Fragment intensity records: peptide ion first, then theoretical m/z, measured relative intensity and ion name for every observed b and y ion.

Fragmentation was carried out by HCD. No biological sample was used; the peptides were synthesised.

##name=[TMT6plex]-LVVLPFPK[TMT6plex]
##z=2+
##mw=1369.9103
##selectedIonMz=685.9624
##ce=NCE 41
Peak m/z	relative abundance	Ion
1028.671	0.03	y7
929.602	0.03	y6
898.596	0.04	b6
830.534	0.12	y5
751.528	0.02	b5
717.450	0.57	y4
654.475	0.32	b4
620.397	0.11	y3
541.391	0.66	b3
473.328	1.00	y2
442.323	0.62	b2
376.276	0.10	y1
343.254	0.51	b1
$$$$

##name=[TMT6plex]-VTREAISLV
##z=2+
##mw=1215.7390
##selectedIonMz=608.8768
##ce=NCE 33
Peak m/z	relative abundance	Ion
1099.667	0.05	b8
986.583	0.15	b7
899.551	0.11	b6
888.515	0.13	y8
786.467	0.03	b5
586.387	0.04	b3
550.337	1.00	b8++
493.795	0.68	b7++
450.279	0.26	b6++
430.286	0.03	b2
394.237	0.03	y7++
393.737	0.12	b5++
358.219	0.17	b4++
329.239	0.08	b1
318.202	0.04	y3
231.170	0.16	y2
118.086	0.06	y1
$$$$

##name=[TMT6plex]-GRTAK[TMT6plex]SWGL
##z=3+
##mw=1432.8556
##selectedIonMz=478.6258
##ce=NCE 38
Peak m/z	relative abundance	Ion
991.577	0.11	y7
890.530	0.11	y6
819.493	0.11	y5
651.888	0.11	b8++
623.377	0.11	b7++
615.378	0.63	b4
530.337	0.32	b6++
496.292	0.05	y7++
486.821	0.16	b5++
443.293	0.11	b2
375.203	0.21	y3
308.192	0.11	b4++
287.192	0.11	b1
272.674	0.16	b3++
222.150	0.58	b2++
189.123	1.00	y2
132.102	0.79	y1
$$$$

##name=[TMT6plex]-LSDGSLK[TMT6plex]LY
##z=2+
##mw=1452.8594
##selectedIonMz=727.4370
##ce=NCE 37
Peak m/z	relative abundance	Ion
1111.620	0.41	y8
1024.588	0.12	y7
909.561	0.66	y6
852.539	0.07	y5
802.451	0.30	b6
765.507	0.12	y4
689.367	0.36	b5
652.423	0.33	y3
636.900	0.37	b8++
602.335	0.12	b4
580.358	0.80	b7++
545.313	1.00	b3
430.286	0.17	b2
343.254	0.40	b1
182.081	0.03	y1
$$$$

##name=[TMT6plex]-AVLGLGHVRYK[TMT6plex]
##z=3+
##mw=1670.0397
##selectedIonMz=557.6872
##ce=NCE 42
Peak m/z	relative abundance	Ion
1271.779	0.09	y9
1158.694	0.19	y8
988.589	0.11	y6
976.614	0.06	b8
877.546	0.09	b7
794.509	0.06	y4
740.487	1.00	b6
695.440	0.06	y3
685.927	0.32	y10++
683.465	0.41	b5
648.393	0.04	b10++
636.393	0.43	y9++
579.851	0.19	y8++
570.381	0.69	b4
566.861	0.17	b9++
551.340	0.06	y7++
539.339	0.63	y2
513.360	0.36	b3
494.798	0.10	y6++
488.811	0.08	b8++
466.287	0.11	y5++
439.276	0.31	b7++
400.276	0.70	b2
397.758	0.08	y4++
376.276	0.62	y1
348.224	0.08	y3++
301.207	0.81	b1
$$$$